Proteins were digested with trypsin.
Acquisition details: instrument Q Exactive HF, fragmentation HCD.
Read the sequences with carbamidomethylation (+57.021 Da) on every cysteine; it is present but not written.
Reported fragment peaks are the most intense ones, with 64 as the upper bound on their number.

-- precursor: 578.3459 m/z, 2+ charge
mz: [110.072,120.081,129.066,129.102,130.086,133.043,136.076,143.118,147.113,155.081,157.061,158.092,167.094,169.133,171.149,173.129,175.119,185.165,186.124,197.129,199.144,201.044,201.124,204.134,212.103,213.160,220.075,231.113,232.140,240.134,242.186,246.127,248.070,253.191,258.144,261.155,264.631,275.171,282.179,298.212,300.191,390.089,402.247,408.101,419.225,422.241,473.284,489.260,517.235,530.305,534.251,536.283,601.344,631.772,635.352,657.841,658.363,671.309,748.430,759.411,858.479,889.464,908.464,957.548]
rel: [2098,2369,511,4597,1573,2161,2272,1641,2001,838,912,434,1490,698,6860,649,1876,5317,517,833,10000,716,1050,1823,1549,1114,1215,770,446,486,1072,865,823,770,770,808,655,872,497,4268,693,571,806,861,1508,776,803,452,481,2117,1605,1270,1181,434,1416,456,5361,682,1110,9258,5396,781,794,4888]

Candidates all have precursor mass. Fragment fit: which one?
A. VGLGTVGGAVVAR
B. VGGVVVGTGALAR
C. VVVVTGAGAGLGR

Option C. Series b and y, matched ions: 1 for A, 1 for B and 12 for C.

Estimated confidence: 0.99
Fragment matches:
- int GA, 129.07
- y_1-NH3, 158.09
- a_2, 171.15
- int VT-CO, 173.13
- y_1, 175.12
- b_2, 199.14
- int VT, 201.12
- y_2, 232.14
- int VTG-H2O, 240.13
- int VTG, 258.14
- int VVT-H2O, 282.18
- b_3, 298.21
- int VVT, 300.19
- y_4, 402.25
- y_5, 473.28
- y_6, 530.31
- y_7, 601.34
- y_8, 658.36
- y_9, 759.41
- y_10, 858.48
- y_11, 957.55